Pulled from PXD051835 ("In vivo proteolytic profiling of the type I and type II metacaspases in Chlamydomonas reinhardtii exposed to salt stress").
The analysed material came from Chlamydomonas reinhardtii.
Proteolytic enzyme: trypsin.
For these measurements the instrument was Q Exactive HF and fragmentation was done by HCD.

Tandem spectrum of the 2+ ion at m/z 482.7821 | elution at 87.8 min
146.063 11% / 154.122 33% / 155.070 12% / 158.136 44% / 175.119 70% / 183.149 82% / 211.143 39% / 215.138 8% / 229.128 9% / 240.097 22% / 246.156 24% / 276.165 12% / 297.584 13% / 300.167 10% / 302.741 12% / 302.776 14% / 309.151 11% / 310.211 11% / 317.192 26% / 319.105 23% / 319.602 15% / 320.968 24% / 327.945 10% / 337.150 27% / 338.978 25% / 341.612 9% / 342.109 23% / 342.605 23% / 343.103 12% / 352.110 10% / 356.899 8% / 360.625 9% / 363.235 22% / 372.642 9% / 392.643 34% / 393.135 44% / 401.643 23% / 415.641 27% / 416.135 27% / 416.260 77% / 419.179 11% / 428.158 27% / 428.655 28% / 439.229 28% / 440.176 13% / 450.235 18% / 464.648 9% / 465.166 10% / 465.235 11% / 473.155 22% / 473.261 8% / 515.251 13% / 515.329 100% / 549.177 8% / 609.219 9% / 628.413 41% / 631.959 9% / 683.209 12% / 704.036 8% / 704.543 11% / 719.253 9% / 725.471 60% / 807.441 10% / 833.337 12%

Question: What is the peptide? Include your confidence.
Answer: [Gln->pyro-Glu]-QQPLVVAAR
Reliability: 99%

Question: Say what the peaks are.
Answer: y1 (175.119), y2-NH3 (229.128), b2 (240.097), y2 (246.156), y3-NH3 (300.167), internal-PLV (310.211), y3 (317.192), b3 (337.150), y7^2 (363.235), y4 (416.260), b4 (450.235), y5 (515.329), y6 (628.413), y7 (725.471)

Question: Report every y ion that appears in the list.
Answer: y1, y2, y3, y4, y5, y6 and y7.

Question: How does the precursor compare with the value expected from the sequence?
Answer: Theoretical m/z 482.7824; mass error -0.5 ppm.

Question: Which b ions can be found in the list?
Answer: b2, b3 and b4.